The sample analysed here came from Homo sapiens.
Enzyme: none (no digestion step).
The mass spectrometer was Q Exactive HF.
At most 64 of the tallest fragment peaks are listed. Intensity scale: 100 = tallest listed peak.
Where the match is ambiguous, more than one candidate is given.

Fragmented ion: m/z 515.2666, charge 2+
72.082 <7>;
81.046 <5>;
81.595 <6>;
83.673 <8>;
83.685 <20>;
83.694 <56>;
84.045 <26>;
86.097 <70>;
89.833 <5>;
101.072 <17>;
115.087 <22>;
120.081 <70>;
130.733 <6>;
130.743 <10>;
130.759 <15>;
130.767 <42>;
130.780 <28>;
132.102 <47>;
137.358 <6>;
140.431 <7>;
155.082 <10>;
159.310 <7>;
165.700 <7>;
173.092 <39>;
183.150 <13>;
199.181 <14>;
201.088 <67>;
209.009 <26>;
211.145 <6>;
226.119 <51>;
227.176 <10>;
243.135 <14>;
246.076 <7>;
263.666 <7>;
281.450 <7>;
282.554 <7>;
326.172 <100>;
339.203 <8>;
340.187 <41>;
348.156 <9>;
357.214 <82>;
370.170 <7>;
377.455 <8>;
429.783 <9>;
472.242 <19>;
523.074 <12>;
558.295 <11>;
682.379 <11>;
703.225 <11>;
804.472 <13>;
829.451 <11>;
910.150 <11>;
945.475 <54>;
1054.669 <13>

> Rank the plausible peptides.
AEFPLDPQL [0.99]

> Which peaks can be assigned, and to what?
y1 at 132.102, y3 at 357.214, y4 at 472.242, y6 at 682.379, y7 at 829.451, b2 at 201.088, b3 at 348.156, b5 at 558.295, y2-NH3 at 243.135, y3-H2O at 339.203, y3-NH3 at 340.187, a2 at 173.092, internal PL-CO at 183.150, internal PL at 211.145, internal PQ at 226.119, internal PLD at 326.172, imm(E-H2O) at 84.045, imm(L/I) at 86.097, imm(Q) at 101.072, imm(F) at 120.081

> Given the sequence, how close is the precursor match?
Against the calculated m/z of 515.2662, the error is +0.8 ppm.

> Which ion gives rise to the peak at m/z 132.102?
That peak, m/z 132.102, is y1: the last residue (L), charge 1+.